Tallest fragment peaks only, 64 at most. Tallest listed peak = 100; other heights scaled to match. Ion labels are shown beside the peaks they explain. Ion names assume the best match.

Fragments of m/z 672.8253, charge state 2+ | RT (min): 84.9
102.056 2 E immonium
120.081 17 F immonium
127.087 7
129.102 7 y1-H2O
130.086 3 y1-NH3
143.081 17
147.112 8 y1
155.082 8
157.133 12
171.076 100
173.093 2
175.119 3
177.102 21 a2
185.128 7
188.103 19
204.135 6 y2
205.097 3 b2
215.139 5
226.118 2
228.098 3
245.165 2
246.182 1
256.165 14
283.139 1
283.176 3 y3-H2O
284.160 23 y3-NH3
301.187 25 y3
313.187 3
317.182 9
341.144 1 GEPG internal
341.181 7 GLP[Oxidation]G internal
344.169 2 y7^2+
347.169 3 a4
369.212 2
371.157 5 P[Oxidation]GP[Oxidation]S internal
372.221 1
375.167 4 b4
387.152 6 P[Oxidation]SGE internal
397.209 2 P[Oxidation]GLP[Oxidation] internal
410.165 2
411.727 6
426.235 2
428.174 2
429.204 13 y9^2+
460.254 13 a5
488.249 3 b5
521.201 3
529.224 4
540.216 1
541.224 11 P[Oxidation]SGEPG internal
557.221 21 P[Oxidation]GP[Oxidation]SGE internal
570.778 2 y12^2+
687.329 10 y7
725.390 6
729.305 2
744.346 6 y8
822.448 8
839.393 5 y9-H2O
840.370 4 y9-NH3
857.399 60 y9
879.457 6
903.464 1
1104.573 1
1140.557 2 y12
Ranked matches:
  GFP[Oxidation]GLP[Oxidation]GP[Oxidation]SGEPGK (0.65)
  GFP[Oxidation]GLP[Oxidation]GPSGEP[Oxidation]GK (0.10)
  other (0.25)
Too few site-determining ions to place the modification firmly.

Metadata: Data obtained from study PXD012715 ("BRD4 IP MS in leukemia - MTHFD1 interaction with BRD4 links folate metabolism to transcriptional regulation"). The sample under study is from Homo sapiens. enzyme=trypsin. Fragmentation by HCD; spectra measured on Q Exactive.